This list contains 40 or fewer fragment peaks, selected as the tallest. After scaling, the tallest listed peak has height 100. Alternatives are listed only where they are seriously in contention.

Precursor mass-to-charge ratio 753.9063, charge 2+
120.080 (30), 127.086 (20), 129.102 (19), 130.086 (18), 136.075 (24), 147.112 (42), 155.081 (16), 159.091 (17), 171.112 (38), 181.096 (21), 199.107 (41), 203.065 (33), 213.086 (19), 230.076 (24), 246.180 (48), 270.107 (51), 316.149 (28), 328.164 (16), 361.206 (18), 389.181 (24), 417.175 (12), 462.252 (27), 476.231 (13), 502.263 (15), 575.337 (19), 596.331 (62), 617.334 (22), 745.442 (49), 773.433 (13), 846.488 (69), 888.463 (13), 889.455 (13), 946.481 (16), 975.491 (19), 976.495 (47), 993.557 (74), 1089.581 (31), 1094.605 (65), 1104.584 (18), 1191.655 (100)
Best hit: SDLPTFTGLITDVK
ID confidence: 0.99
Formula: C68H111N15O23
Calculated monoisotopic mass: 1505.7977 Da
Bonds covered: 11 of 13
Residues the ladder does not order: S1-D2, G8-L9
Annotation:
y11 1191.655
y9 993.557
y8 846.488
y10 1094.605
y11++ 596.331
y7 745.442
y2 246.180
y1 147.112
int. PT 199.107
int. GL 171.112
b2 203.065
imm(F) 120.080
b3 316.149
y4 462.252
int. PT-H2O 181.096
y5 575.337
y1-H2O 129.102
y1-NH3 130.086
y3 361.206

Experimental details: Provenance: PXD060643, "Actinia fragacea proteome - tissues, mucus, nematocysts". Sample source (organism): Actinia fragacea. Experimental condition: extract: SDT buffer protein extract, trypsin digest. Protein digestion was performed with trypsin. These spectra were measured on Q Exactive HF.